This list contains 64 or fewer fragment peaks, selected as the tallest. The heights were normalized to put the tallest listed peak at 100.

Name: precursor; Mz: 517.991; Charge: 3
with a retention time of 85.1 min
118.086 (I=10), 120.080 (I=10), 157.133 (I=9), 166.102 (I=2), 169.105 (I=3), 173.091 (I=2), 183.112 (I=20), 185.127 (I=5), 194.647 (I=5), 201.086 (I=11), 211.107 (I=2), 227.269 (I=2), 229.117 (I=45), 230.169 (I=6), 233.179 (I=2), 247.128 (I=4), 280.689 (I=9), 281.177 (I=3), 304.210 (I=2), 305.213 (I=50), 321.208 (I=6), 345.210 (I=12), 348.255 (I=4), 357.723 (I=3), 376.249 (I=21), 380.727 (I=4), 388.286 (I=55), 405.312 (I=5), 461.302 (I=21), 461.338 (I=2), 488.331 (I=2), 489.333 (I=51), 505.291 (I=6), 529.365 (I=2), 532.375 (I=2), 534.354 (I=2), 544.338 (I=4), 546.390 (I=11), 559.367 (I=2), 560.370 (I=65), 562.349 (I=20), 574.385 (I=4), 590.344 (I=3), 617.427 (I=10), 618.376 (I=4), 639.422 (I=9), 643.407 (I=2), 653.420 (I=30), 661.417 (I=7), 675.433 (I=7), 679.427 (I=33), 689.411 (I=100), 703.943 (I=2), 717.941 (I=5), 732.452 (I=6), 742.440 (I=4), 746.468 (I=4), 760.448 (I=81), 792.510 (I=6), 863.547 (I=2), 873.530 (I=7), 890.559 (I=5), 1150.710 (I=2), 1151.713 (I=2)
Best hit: (tmtpro)-ALEAALVEK(tmtpro)
Confidence in the match: very strong, 99%
Modified residues: a TMTpro tag on the N-terminus and a TMTpro tag on K9
Formula: C58[13C]14H124N12[15N]4O20
Intensity explained: 57%
Cleavages seen: 6 of 8
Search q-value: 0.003
Species: Homo sapiens
Assignments:
int(AL-CO)	157.133
int(EA-CO)	173.091
int(AL)	185.127
int(EA)	201.086
int(VE-H2O)	211.107
int(VE)	229.117
whole tag	305.213
a1	348.255
b1	376.249
a2	461.338
b2	489.333
y2-H2O	562.349
b3	618.376
y3-H2O	661.417
y3	679.427
b4	689.411
a5	732.452
b5-H2O	742.440
b5	760.448
y4	792.510
y5	863.547
b6	873.530

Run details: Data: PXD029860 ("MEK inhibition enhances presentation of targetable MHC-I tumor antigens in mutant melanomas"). The sample derives from Homo sapiens. Sample conditions: strain: SK-MEL-5; material: melanoma cells. The digestion used trypsin. The measurements used Orbitrap Exploris 480 as the mass spectrometer and HCD for fragmentation.